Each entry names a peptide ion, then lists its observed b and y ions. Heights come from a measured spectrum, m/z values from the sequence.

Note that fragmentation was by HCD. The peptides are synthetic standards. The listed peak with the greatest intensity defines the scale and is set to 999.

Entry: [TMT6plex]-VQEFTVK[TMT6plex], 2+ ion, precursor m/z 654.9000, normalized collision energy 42
(376.276 999)(y1)  (329.239 949)(b1)
(586.340 709)(b3)  (457.297 629)(b2)
(475.344 410)(y2)  (576.392 360)(y3)
(733.408 350)(b4)  (834.456 280)(b5)
(723.460 260)(y4)  (980.561 120)(y6)
(852.503 110)(y5)  (933.524 70)(b6)

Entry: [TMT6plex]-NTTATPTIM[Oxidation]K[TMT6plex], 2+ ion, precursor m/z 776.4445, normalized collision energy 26
(718.393 999)(b5)  (834.496 789)(y5)
(617.346 430)(b4)  (376.276 340)(y1)
(344.213 310)(b1)  (546.308 280)(b3)
(445.261 230)(b2)  (523.311 220)(y2)
(935.543 220)(y6)  (1006.580 210)(y7)
(1107.628 190)(y8)  (1029.578 180)(b8)
(1208.676 140)(y9)  (916.494 100)(b7)
(1176.613 90)(b9)  (737.443 40)(y4)

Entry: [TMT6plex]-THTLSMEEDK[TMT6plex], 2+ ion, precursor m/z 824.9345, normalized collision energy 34
(376.276 999)(y1)  (331.218 420)(b1)
(468.277 340)(b2)  (967.460 320)(y6)
(569.324 290)(b3)  (682.409 220)(b4)
(491.303 200)(y2)  (1273.593 200)(b9)
(620.345 190)(y3)  (1181.592 190)(y8)
(1080.544 180)(y7)  (749.388 150)(y4)
(880.428 150)(y5)  (769.441 140)(b5)
(1318.651 110)(y9)  (659.829 90)(y9^2)
(1029.524 90)(b7)  (900.481 60)(b6)
(1158.566 50)(b8)

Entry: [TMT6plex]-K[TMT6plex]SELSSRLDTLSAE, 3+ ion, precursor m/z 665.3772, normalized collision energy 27
(888.517 999)(b12^2)  (148.060 942)(y1)
(845.001 885)(b11^2)  (219.098 770)(y2)
(402.255 656)(b3^2)  (924.036 628)(b13^2)
(737.935 457)(b9^2)  (306.130 342)(y3)
(458.797 285)(b4^2)  (294.218 257)(b1^2)
(788.459 257)(b10^2)  (337.734 143)(b2^2)
(623.880 143)(b7^2)  (1191.622 143)(y11)
(502.313 114)(b5^2)  (680.422 114)(b8^2)
(1078.537 114)(y10)  (991.505 86)(y9)
(1407.696 86)(y13)

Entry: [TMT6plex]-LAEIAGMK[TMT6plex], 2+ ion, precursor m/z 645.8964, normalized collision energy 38
(543.334 999)(b3)  (343.254 719)(b1)
(635.375 639)(y4)  (376.276 519)(y1)
(564.338 519)(y3)  (414.291 440)(b2)
(656.418 400)(b4)  (948.539 320)(y7)
(727.455 280)(b5)  (748.459 280)(y5)
(784.477 200)(b6)  (507.316 160)(y2)
(877.501 160)(y6)  (915.517 80)(b7)

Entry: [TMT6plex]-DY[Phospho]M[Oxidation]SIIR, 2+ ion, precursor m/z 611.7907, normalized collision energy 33
(175.119 999)(y1)  (288.203 240)(y2)
(345.197 220)(b1)  (935.378 140)(b5)
(822.294 120)(b4)  (1048.462 120)(b6)
(401.287 100)(y3)  (878.384 70)(y6)
(588.227 50)(b2)  (488.319 40)(y4)
(735.262 30)(b3)